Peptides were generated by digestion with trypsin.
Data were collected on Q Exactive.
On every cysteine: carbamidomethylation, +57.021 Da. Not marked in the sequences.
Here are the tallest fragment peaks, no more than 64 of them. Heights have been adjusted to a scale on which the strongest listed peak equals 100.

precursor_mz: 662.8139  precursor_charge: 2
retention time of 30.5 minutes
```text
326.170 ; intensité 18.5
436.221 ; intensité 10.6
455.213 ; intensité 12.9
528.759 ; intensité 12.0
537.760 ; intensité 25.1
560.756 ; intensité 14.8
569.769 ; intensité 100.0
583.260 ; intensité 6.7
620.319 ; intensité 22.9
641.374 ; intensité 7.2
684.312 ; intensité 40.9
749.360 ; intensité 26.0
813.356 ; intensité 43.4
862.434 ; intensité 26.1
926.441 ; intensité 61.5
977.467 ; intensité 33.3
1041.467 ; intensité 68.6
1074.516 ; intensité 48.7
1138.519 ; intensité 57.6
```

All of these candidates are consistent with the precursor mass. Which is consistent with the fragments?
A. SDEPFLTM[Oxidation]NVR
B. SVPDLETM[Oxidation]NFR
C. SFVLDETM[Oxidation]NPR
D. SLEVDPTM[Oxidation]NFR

B fits best. Count of matched b and y ions: 0 for A, 7 for B, 0 for C and 2 for D.

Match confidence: 0.99
Annotation:
ion	m/z
int. PDL	326.170
y7-NH3^2	455.213
y9-H2O^2	560.756
y9^2	569.769
y4	583.260
y5-CH4SO	620.319
y5	684.312
y6-CH4SO	749.360
y6	813.356
y7	926.441
y8-CH4SO	977.467
y8	1041.467
y9-CH4SO	1074.516
y9	1138.519